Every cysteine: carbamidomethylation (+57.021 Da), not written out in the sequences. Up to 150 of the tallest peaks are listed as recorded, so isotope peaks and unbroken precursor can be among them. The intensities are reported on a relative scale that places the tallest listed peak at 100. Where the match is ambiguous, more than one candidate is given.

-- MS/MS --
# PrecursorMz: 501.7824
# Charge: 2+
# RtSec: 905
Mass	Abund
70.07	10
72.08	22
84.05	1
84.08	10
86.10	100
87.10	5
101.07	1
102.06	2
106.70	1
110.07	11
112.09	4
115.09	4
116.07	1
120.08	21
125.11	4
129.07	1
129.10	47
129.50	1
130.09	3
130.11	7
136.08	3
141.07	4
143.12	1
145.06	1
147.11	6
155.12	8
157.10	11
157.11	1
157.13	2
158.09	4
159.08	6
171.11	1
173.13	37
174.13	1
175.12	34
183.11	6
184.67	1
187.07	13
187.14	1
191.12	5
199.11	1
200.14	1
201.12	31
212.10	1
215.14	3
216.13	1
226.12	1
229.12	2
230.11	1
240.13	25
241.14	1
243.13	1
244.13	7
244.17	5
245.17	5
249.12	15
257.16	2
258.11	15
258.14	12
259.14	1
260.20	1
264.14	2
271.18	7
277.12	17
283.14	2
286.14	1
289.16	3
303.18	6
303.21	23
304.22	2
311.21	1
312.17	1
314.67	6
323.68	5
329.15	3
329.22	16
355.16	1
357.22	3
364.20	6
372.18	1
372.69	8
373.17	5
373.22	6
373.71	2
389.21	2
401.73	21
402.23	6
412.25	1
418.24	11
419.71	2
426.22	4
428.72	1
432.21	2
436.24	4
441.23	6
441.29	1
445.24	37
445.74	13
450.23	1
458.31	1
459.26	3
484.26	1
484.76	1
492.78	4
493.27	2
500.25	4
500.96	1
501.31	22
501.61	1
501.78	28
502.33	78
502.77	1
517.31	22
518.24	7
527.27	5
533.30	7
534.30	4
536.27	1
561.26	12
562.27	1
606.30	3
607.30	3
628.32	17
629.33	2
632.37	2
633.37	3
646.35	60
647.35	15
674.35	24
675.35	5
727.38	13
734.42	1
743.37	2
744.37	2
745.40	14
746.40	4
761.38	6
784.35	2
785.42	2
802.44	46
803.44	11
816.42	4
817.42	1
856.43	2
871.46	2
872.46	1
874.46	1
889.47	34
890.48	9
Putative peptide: LSGVEVDRK
Probability: 99%
Chemical formula: C42H75N13O15; Calculated mass: 1001.5506 Da; Cleavages seen: 8 of 8; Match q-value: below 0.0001; From protein: Large ribosomal subunit protein bL20 (rplT, Q0RFA0); Protein positions: 85-93; Taxon: Frankia alni; Neutral mass: 1001.550 Da; Order not shown by the fragments: none
Interpreted peaks:
| m/z | ion |
|---|---|
| 86.10 | Imm-L/I |
| 646.35 | y5 |
| 129.10 | y1-H2O |
| 802.44 | y7 |
| 445.24 | y8 2+ |
| 173.13 | a2 |
| 889.47 | y8 |
| 201.12 | b2 |
| 501.78 | prec 2+ |
| 240.13 | b3-H2O |
| 303.21 | y2 |
| 517.31 | y4 |
| 72.08 | Imm-V |
| 401.73 | y7 2+ |
| 329.22 | a4 |
| 647.35 | y5 13C |
| 445.74 | y8 2+ 13C |
| 258.14 | b3 |
| 418.24 | y3 |
| 157.10 | internal GV |
| 803.44 | y7 13C |
| 84.08 | Imm-K-NH3 |
| 890.48 | y8 13C |
| 130.11 | y1-H2O 13C |
| 244.13 | internal SGV |
| 314.67 | y5-H2O 2+ |
| 183.11 | b2-H2O |
| 402.23 | y7 2+ 13C |
| 147.11 | y1 |
| 373.17 | internal SGVE |
| 87.10 | Imm-L/I 13C |
| 323.68 | y5 2+ |
| 112.09 | Imm-R-NH3 |
| 492.78 | prec-H2O 2+ |
| 500.25 | internal EVDR |
| 436.24 | y8-H2O 2+ |
| 357.22 | b4 |
| 130.09 | y1-NH3 |
| 493.27 | prec-NH3 2+ |
| 304.22 | y2 13C |
| 229.12 | internal VE |
| 102.06 | Imm-E |
| 871.46 | y8-H2O |
| 785.42 | y7-NH3 |
| 241.14 | b3-H2O 13C |
| 226.12 | internal SGV-H2O |
| 174.13 | a2 13C |
| 286.14 | internal GVE |
| 872.46 | y8-H2O 13C |
| 145.06 | internal SG |
| 84.05 | Imm-E-H2O |
| 259.14 | b3 13C |
Apparently also in the isolation window: ADAALEEQR (2+), giving y1 175.12, b2 187.07, b3 258.11, y2 303.18, b4 329.15, y4 561.26, y5 674.35, y7 816.42

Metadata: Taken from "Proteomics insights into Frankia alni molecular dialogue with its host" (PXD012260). Biological source: Frankia alni ACN14a. Experimental condition: strain: ACN14a. The protein sample was treated with trypsin for digestion. The instrument was Q Exactive.